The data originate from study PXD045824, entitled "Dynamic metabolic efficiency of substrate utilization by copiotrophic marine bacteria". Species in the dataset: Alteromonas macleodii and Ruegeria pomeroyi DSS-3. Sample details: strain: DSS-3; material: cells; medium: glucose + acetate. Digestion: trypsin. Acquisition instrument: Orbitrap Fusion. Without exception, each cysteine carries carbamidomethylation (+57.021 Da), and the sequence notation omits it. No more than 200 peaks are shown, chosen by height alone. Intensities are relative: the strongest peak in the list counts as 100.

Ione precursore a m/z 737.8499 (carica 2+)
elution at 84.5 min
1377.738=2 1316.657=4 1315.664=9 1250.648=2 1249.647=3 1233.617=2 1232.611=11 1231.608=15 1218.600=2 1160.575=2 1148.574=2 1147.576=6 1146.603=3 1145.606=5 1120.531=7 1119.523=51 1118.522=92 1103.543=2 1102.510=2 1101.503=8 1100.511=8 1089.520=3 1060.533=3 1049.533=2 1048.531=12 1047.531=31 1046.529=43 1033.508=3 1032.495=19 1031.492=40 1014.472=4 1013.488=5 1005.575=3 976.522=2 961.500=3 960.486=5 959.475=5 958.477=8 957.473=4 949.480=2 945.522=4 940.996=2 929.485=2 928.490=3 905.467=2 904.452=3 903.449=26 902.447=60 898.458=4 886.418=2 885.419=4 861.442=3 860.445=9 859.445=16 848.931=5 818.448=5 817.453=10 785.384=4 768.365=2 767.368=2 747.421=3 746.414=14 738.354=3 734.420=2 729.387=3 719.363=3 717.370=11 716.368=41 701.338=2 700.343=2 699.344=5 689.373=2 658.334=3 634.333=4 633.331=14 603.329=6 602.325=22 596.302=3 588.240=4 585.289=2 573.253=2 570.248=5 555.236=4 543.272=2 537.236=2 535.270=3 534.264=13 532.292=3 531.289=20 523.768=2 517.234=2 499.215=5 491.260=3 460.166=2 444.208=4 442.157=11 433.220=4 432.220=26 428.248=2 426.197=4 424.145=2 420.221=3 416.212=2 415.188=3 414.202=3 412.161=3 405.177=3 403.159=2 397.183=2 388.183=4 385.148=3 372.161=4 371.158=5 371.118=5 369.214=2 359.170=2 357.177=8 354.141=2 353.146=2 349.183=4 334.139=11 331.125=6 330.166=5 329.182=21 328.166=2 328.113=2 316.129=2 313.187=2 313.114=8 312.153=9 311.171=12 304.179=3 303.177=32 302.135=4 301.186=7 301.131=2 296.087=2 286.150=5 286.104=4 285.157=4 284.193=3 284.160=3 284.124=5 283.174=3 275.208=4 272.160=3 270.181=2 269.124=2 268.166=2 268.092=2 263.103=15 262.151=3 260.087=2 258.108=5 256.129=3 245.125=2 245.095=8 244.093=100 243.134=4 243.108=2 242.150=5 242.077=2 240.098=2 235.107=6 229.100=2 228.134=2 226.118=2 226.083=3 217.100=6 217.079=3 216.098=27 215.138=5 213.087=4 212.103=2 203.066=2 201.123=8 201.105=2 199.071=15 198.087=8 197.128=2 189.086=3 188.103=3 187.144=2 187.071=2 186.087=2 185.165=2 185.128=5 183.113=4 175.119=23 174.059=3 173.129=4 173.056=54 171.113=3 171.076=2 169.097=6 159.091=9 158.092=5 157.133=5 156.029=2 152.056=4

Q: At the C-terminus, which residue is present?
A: Arginine, symbol R.

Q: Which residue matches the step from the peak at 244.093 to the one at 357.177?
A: It works out to 113.084, which fits leucine or isoleucine (L/I) (residue mass 113.084).

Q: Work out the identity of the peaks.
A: {"175.119": "y1", "303.177": "y2", "432.220": "y3", "531.289": "y4", "602.325": "y5", "716.368": "y6", "902.447": "y7", "1031.492": "y8", "1118.522": "y9", "1231.608": "y10", "173.056": "b2", "244.093": "b3", "357.177": "b4", "444.208": "b5", "573.253": "b6", "158.092": "y1-NH3", "286.150": "y2-NH3", "699.344": "y6-NH3", "885.419": "y7-NH3", "1013.488": "y8-H2O", "1014.472": "y8-NH3", "1100.511": "y9-H2O", "1101.503": "y9-NH3", "226.083": "b3-H2O", "426.197": "b5-H2O", "555.236": "b6-H2O", "216.098": "a3", "329.182": "a4", "416.212": "a5", "157.133": "internal AL-CO", "171.113": "internal AV", "173.129": "internal LS-CO", "183.113": "internal LS-H2O", "185.128": "internal AL", "186.087": "internal NA", "201.123": "internal LS", "240.098": "internal EQ-H2O", "242.150": "internal GAL", "258.108": "internal EQ", "272.160": "internal ALS", "285.157": "internal NAV", "301.131": "internal WN", "312.153": "internal LSE-H2O", "316.129": "internal EW", "330.166": "internal LSE", "385.148": "internal SEW-H2O", "403.159": "internal SEW", "159.091": "immonium W", "174.059": "b2 iso1", "217.100": "a3 iso1", "245.095": "b3 iso1", "304.179": "y2 iso1", "433.220": "y3 iso1", "532.292": "y4 iso1", "603.329": "y5 iso1", "700.343": "y6-NH3 iso1", "717.370": "y6 iso1", "886.418": "y7-NH3 iso1", "903.449": "y7 iso1", "904.452": "y7 iso2", "1032.495": "y8 iso1", "1102.510": "y9-NH3 iso1", "1119.523": "y9 iso1", "1120.531": "y9 iso2", "1232.611": "y10 iso1", "1233.617": "y10 iso2"}

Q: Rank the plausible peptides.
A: DGALSEWNAVEQR [0.99]

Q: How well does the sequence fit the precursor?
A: The mass error is +0.3 ppm, as the calculated m/z is 737.8497.

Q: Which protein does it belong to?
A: Iron-sulfur cluster-binding protein (SPO2041, Q5LRT3, Ruegeria pomeroyi), residues 66 to 78.